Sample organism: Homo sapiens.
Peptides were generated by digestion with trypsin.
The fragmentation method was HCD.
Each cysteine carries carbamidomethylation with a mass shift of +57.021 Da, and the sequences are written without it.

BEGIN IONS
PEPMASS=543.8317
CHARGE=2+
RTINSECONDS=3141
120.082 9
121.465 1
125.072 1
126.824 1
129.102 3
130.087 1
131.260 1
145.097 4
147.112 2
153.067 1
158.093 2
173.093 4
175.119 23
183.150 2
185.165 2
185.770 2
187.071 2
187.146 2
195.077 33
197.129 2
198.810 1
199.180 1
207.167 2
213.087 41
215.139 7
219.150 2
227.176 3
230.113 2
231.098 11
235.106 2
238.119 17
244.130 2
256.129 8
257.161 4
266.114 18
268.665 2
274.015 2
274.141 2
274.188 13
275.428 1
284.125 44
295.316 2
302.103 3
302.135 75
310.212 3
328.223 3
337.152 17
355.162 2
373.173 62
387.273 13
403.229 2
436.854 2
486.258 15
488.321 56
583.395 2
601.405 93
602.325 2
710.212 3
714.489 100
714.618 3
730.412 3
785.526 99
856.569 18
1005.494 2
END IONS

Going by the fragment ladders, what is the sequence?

The precursor has m/z 543.8317 and charge 2+, which gives a neutral mass of 1085.649 Da.

Reading the y ions from the C-terminus, with water plus a proton (19.018) as the start:
y1 175.119: +156.101 = R
y2 274.188: +99.069 = V
y3 387.273: +113.085 = L/I
y4 488.321: +101.048 = T
y5 601.405: +113.084 = L/I
y6 714.489: +113.084 = L/I
y7 785.526: +71.037 = A
y8 856.569: +71.043 = A
Mass difference, last y ion to MH+: 230.09 = possibly E + T

Take a proton (1.007) as the start and read the b series from the N-terminus:
b2 231.098: +230.091 = possibly E + T, or M + V
b3 302.135: +71.037 = A
b4 373.173: +71.038 = A
b5 486.258: +113.085 = L/I

So far the sequence reads <230.091>AALLTLVR, with masses in place of the unread parts. I and L are not distinguished.

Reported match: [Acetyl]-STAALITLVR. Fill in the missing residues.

230.091 = [Acetyl]-ST (calculated 230.090)
The peptide's calculated mass is 1085.644 Da.

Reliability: 99%
Annotated peaks:
| m/z | ion |
|---|---|
| 145.097 | int TA-CO |
| 158.093 | y1-NH3 |
| 173.093 | int TA |
| 175.119 | y1 |
| 187.146 | int IT-CO |
| 197.129 | int IT-H2O |
| 199.180 | int LI-CO |
| 213.087 | b2-H2O |
| 215.139 | int IT |
| 227.176 | int LI |
| 231.098 | b2 |
| 244.130 | int TAA |
| 257.161 | y2-NH3 |
| 274.141 | a3 |
| 274.188 | y2 |
| 284.125 | b3-H2O |
| 302.135 | b3 |
| 310.212 | int LIT-H2O |
| 328.223 | int LIT |
| 355.162 | b4-H2O |
| 373.173 | b4 |
| 387.273 | y3 |
| 486.258 | b5 |
| 488.321 | y4 |
| 583.395 | y5-H2O |
| 601.405 | y5 |
| 714.489 | y6 |
| 785.526 | y7 |
| 856.569 | y8 |